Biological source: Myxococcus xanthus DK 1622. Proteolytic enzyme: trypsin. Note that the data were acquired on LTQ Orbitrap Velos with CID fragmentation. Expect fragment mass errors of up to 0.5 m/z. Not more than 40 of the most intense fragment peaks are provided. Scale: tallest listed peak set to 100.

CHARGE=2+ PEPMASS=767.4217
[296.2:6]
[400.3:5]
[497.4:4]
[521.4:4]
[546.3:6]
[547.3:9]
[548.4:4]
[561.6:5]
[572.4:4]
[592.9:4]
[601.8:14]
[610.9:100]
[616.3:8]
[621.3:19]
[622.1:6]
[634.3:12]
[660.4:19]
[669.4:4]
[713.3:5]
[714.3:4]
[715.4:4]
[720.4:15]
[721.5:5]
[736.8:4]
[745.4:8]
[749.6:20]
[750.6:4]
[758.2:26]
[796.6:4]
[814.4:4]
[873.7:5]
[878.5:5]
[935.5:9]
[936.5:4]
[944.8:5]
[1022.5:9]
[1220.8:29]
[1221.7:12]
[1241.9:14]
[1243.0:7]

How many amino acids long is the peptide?
15 residues.

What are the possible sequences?
LTVPTSGGTPSTLFR
How sure: 0.99

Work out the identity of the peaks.
720.4 (y6), 878.5 (y8 +GT), 935.5 (y9 +G), 1022.5 (y10 +S), 1220.8 (y12 +PT), 610.9 (y12^2+), 660.4 (y13^2+ +V), 713.3 (b8), 814.4 (b9 +T), 601.8 (y12-H2O^2+), 296.2 (b3-H2O), 758.2 (p-H2O^2+), 721.5 (y6 M+1), 936.5 (y9 M+1), 1221.7 (y12 M+1)